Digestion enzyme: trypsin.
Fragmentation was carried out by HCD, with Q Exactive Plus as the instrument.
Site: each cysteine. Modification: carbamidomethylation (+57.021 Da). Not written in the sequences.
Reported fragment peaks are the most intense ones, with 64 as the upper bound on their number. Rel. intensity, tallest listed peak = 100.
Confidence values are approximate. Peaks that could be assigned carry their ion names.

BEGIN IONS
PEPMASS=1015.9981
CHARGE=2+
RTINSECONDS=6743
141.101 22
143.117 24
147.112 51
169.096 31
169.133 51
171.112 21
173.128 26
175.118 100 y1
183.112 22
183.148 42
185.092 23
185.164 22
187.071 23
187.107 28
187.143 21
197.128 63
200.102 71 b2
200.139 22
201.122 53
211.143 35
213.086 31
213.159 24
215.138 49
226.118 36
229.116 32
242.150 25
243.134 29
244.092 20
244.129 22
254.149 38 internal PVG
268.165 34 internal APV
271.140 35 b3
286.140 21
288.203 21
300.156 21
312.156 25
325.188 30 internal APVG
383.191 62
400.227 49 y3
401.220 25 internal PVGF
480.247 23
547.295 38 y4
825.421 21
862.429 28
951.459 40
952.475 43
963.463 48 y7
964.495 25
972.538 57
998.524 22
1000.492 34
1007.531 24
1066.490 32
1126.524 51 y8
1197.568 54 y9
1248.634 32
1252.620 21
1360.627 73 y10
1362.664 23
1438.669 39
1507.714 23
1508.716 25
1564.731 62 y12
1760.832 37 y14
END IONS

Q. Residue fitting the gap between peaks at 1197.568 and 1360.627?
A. It works out to 163.059, which fits tyrosine (Y) (residue mass 163.063).

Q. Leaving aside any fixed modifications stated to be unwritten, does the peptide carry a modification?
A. Nope.

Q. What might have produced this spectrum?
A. AQAPVGFYAYTWEFPQR [0.90]